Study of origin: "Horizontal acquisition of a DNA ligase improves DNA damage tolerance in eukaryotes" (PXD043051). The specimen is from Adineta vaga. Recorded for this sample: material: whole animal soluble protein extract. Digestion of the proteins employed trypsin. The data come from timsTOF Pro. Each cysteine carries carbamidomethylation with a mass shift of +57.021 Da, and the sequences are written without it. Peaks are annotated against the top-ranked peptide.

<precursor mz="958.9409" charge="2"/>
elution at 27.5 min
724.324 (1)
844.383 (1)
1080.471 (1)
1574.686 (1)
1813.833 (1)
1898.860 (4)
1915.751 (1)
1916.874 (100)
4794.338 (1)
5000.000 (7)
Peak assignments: 1080.471 -> y9 | 1574.686 -> y13 | 844.383 -> y14++ +I | 724.324 -> b6 | 1916.874 -> precursor
Proposed peptides:
1. TQIDEHLETEETTNEK	highly likely, 90%
Modified residues: none | Chemical formula: C78H125N21O35 | Calculated mass: 1915.8647 Da | Matched intensity: 88% | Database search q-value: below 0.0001 | Precursor neutral mass: 1915.867 Da